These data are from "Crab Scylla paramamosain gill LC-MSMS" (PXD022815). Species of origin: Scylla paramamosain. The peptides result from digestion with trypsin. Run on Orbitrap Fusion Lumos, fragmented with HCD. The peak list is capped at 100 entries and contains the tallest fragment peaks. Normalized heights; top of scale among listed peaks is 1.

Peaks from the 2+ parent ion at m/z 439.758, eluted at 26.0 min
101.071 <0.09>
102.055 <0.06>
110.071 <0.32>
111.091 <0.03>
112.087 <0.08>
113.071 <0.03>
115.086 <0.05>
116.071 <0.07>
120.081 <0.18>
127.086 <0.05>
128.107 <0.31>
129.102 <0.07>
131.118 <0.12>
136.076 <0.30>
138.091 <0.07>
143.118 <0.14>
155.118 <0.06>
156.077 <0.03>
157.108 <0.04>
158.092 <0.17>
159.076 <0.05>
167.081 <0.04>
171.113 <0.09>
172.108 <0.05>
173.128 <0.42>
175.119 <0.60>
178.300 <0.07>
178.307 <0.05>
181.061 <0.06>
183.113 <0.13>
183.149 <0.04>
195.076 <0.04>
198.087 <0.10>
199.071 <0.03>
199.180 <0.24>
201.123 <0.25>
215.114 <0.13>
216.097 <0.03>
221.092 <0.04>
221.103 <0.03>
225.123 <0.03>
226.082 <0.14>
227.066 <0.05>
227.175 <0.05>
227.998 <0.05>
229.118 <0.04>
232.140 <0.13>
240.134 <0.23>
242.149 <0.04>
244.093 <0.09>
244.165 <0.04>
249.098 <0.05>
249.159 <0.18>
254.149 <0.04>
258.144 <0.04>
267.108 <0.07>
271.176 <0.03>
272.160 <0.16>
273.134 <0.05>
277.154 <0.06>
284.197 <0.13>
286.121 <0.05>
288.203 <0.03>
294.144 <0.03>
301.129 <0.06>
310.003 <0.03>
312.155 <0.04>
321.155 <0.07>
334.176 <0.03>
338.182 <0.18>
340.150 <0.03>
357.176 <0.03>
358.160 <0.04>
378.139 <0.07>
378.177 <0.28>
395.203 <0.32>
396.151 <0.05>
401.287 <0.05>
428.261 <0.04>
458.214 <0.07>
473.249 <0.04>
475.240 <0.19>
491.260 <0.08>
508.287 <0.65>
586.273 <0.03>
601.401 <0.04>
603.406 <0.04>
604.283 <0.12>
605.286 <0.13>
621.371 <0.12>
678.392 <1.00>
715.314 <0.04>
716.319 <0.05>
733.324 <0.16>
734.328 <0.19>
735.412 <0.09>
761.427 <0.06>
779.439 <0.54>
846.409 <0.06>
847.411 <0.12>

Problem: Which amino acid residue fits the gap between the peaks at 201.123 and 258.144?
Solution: Gap 57.021: glycine (G), residue mass 57.021.

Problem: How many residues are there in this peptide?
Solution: Residues: 8.

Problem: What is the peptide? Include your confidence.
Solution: VTGILYGR (almost certain, 99%)

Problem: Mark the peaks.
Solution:
- y1, 175.12
- y2, 232.14
- y3, 395.20
- y4, 508.29
- y5, 621.37
- y6, 678.39
- y7, 779.44
- b2, 201.12
- b3, 258.14
- y1-H2O, 157.11
- y1-NH3, 158.09
- y2-NH3, 215.11
- y3-NH3, 378.18
- y4-NH3, 491.26
- y7-H2O, 761.43
- b2-H2O, 183.11
- b3-H2O, 240.13
- a2, 173.13
- internal GI-CO, 143.12
- internal TG, 159.08
- internal GI, 171.11
- internal IL-CO, 199.18
- internal YG, 221.09
- internal IL, 227.18
- internal LY-CO, 249.16
- internal TGI-H2O, 254.15
- internal TGI, 272.16
- internal LY, 277.15
- internal GIL, 284.20
- internal LYG, 334.18
- R-NH3 immonium, 112.09
- Y immonium, 136.08

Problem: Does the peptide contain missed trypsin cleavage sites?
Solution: No missed cleavages.

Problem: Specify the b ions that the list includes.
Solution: b2 and b3.

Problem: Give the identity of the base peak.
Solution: The ion at m/z 678.392 is y6, corresponding to the last 6 residues (GILYGR), charge 1+.

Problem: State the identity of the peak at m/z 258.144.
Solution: The peak at m/z 258.144 is assigned to b3, which represents the first 3 residues (VTG), charge 1+.